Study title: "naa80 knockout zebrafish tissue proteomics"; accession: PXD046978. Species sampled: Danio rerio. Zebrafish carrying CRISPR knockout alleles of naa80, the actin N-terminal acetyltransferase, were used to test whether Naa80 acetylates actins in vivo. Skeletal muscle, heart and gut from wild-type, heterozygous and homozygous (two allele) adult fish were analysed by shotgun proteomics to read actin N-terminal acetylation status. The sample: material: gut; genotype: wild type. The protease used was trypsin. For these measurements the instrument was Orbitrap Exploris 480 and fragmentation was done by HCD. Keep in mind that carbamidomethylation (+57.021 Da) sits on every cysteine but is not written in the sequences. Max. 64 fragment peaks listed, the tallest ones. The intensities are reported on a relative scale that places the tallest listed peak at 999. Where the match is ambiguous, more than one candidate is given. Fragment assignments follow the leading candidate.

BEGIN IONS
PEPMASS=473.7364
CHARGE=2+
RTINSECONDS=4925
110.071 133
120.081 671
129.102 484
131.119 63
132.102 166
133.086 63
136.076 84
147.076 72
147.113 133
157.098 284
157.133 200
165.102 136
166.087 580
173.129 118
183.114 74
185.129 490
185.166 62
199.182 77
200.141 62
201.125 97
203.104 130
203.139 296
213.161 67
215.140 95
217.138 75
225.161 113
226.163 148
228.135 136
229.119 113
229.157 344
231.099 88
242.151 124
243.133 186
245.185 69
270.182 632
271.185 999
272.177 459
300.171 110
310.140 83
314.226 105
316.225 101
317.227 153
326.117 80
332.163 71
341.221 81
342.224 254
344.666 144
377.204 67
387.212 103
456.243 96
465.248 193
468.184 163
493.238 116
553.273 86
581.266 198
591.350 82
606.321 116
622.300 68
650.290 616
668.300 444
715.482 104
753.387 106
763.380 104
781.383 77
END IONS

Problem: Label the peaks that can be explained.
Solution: 166.087 y1 +F; 468.184 b5; 581.266 b6 +L; 668.300 b7 +S; 781.383 b8 +I; 650.290 b7-H2O; 763.380 b8-H2O; 553.273 a6; 753.387 a8; 110.071 H immonium; 120.081 F immonium

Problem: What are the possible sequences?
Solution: HGESGLSIF 0.98

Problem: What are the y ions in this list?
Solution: y1.

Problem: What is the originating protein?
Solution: All-trans-retinol 13,14-reductase (retsat.1, A0JMQ8), residues 378 to 386.

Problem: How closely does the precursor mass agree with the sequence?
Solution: Using the theoretical m/z of 473.7351, one obtains an error of +2.8 ppm.

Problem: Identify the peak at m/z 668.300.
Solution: That's b7 at m/z 668.300, in other words the first 7 residues (HGESGLS), charge 1+.